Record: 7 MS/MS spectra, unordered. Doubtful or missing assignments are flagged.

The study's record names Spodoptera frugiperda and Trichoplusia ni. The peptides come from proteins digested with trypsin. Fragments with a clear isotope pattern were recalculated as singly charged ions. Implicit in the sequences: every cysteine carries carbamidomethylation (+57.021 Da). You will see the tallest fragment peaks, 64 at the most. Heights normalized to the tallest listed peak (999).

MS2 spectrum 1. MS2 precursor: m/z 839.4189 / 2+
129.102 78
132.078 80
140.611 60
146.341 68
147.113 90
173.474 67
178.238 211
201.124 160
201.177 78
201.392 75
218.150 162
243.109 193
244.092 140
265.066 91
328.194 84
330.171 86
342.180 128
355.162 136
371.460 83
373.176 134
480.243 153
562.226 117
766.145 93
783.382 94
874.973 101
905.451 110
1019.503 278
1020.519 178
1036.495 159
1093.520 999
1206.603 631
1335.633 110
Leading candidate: VGDTVLGMATQCVQAK
Estimated confidence: high, 90%
Calculated mass: 1676.8226 Da
Peak identities: 129.10: a2, 147.11: y1, 201.12: y2-NH3, 218.15: y2, 355.16: b4-H2O, 373.18: b4, 905.45: y8, 1036.50: y9, 1093.52: y10, 1206.60: y11

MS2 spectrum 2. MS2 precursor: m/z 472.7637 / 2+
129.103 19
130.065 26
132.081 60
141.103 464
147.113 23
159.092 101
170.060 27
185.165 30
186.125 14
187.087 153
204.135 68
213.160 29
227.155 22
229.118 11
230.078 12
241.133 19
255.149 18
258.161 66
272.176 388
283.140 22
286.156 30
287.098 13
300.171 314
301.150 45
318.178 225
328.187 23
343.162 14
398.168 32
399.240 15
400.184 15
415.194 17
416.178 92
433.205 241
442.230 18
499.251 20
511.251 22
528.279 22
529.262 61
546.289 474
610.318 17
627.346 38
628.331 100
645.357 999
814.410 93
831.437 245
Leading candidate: LWVLDNGK
Estimated confidence: very high, 99%
Calculated mass: 943.5127 Da
Peak identities: 129.10: y1-H2O, 147.11: y1, 159.09: imm W, 185.17: int VL-CO, 186.13: y2-H2O, 204.14: y2, 213.16: int VL, 229.12: int LD, 230.08: int DN, 258.16: int WV-CO, 272.18: a2, 286.16: int WV, 287.10: int DNG, 300.17: b2, 301.15: y3-NH3, 318.18: y3, 328.19: int VLD, 343.16: int LDN, 399.24: b3, 400.18: int LDNG, 415.19: y4-H2O, 416.18: y4-NH3, 433.21: y4, 442.23: int VLDN, 528.28: y5-H2O, 529.26: y5-NH3, 546.29: y5, 627.35: b5, 628.33: y6-NH3, 645.36: y6, 814.41: y7-NH3, 831.44: y7

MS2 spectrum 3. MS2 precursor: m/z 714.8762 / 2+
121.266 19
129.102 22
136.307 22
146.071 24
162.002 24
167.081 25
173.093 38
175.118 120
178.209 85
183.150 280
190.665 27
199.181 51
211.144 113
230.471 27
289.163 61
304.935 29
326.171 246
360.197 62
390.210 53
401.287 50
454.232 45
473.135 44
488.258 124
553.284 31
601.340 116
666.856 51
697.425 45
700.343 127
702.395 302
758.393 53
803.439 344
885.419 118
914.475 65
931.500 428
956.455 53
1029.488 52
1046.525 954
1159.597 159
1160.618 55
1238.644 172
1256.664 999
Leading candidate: ATPLDQTTIQAGGR
Estimated confidence: very high, 99%
Calculated mass: 1427.7369 Da
Peak identities: 173.09: b2, 175.12: y1, 183.15: int PL-CO, 211.14: int PL, 289.16: y3, 326.17: int PLD, 360.20: y4, 454.23: int PLDQ, 488.26: y5, 601.34: y6, 702.40: y7, 803.44: y8, 914.48: y9-NH3, 931.50: y9, 1029.49: y10-NH3, 1046.53: y10, 1159.60: y11, 1238.64: y12-H2O, 1256.66: y12

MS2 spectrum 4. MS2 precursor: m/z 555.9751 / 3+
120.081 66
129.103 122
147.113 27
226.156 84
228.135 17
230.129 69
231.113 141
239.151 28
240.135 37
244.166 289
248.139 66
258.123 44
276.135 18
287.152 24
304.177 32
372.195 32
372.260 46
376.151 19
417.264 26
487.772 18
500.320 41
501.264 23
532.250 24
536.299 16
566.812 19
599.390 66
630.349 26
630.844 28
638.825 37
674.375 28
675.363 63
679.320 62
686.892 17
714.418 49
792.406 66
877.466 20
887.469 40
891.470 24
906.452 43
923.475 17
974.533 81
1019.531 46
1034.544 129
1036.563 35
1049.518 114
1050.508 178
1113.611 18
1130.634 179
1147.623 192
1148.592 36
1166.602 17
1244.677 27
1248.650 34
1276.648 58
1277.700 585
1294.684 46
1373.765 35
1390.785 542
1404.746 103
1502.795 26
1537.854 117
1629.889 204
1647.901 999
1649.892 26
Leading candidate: QFLFRPYDVQKPK
Estimated confidence: very high, 99%
Calculated mass: 1664.9039 Da
Peak identities: 120.08: imm F, 129.10: y1-H2O, 147.11: y1, 226.16: y2-H2O, 228.14: int VQ, 244.17: y2, 248.14: a2, 258.12: b2-H2O, 276.14: b2, 304.18: int FR, 372.20: b3-NH3, 372.26: y3, 376.15: int PYD, 417.26: int LFR, 487.77: y8++, 500.32: y4, 532.25: int RPYD, 599.39: y5, 630.35: y10-H2O++, 630.84: y10-NH3++, 638.83: b10-H2O++, 674.38: b5-H2O, 675.36: b5-NH3, 686.89: y11-H2O++, 714.42: y6, 974.53: y8, 1049.52: b8-H2O, 1050.51: b8-NH3, 1113.61: y9-NH3, 1130.63: y9, 1148.59: b9-H2O, 1166.60: b9, 1276.65: b10-H2O, 1277.70: y10, 1373.77: y11-NH3, 1390.79: y11, 1404.75: b11-H2O, 1502.80: b12-NH3, 1537.85: y12

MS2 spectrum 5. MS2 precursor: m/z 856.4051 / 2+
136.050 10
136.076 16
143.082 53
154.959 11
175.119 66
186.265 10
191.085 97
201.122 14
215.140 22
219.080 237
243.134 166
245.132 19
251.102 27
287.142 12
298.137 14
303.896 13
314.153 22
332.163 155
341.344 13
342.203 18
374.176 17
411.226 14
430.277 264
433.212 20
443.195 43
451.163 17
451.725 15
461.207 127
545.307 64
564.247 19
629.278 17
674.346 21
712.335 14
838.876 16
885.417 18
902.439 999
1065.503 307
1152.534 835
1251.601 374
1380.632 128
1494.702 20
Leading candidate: M(+15.99)ALDSLDYIPELCR
Estimated confidence: moderate, 80%
Could also be: M(+15.99)ALDSLYDIPELCR [very low, 5%]
These differ by one swap of neighbours.
Peak identities for the first candidate: 136.08: imm Y, 175.12: y1, 191.09: a2, 219.08: b2, 314.15: b3-H2O, 332.16: b3, 1065.50: y8

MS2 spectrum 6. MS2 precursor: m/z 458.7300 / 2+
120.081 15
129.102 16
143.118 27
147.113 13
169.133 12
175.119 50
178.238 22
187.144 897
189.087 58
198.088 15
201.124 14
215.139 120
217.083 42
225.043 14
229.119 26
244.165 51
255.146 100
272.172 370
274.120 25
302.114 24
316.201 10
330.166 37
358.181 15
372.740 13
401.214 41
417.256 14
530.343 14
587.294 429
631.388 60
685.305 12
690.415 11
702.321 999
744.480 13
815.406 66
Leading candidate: TLDWEPR
Estimated confidence: very high, 99%
Calculated mass: 915.4450 Da
Peak identities: 175.12: y1, 187.14: a2, 201.12: int LD-CO, 215.14: b2, 229.12: int LD, 255.15: y2-NH3, 272.17: y2, 274.12: int DW-CO, 302.11: int DW, 330.17: b3, 401.21: y3, 587.29: y4, 702.32: y5, 815.41: y6

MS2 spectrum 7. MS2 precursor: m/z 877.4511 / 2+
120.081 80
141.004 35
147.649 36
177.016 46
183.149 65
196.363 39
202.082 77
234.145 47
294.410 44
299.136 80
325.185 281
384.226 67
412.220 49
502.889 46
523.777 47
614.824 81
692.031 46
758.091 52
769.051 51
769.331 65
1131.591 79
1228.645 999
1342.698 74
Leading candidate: SNPLNPPTATDADLSIK
Estimated confidence: high, 90%
Calculated mass: 1752.8894 Da
Peak identities: 202.08: b2, 299.14: b3, 325.19: int NPL, 384.23: a4, 412.22: b4, 614.82: y12++, 1131.59: y11, 1228.65: y12, 1342.70: y13